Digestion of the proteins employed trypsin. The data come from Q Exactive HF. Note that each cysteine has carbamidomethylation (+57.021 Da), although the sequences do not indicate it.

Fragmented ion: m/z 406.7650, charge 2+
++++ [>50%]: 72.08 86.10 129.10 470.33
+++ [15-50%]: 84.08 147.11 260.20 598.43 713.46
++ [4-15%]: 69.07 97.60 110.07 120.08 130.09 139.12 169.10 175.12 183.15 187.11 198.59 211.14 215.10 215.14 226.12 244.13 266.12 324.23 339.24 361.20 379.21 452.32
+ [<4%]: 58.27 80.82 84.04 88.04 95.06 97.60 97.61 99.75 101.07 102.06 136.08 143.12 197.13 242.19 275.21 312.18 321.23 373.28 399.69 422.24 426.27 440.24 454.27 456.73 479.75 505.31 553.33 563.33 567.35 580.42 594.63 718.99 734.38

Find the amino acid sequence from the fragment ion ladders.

Precursor m/z 406.7650 at 2+ works out to 811.515 Da neutral mass.

From the C-terminus, the y series, with water plus one proton (19.018) as its origin:
y1 147.11: +128.09 = K
y2 260.20: +113.09 = L/I
y3 373.28: +113.08 = L/I
y4 470.33: +97.05 = P
y5 598.43: +128.10 = K
y6 713.46: +115.03 = D
From the final y ion to the whole peptide (MH+): 99.06 = V

b ladder from the N-terminus, baseline proton = 1.007:
b2 215.10: +214.09 = a gap that may be D + V (this step gives no order)
b ion 553.33: +338.23 = unidentified residues
Between the last b ion and the whole peptide (MH+ - H2O): 241.18 = a gap that may be K + L/I (this step gives no order)

The match is the peptide VDKPILK. Its calculated mass is 811.517 Da. These steps cannot tell L from I.

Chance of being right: 0.99
Annotation:
imm. V 72.08
imm. K-NH3 84.08
imm. L/I 86.10
imm. D 88.04
y1-H2O 129.10
y1-NH3 130.09
y1 147.11
PI-CO internal 183.15
a2 187.11
PI internal 211.14
b2 215.10
y2-H2O 242.19
DK internal 244.13
y2 260.20
PIL internal 324.23
KPI internal 339.24
y3 373.28
b4-H2O 422.24
y4-H2O 452.32
DKPI internal 454.27
y4 470.33
b5 553.33
y5 598.43
y6 713.46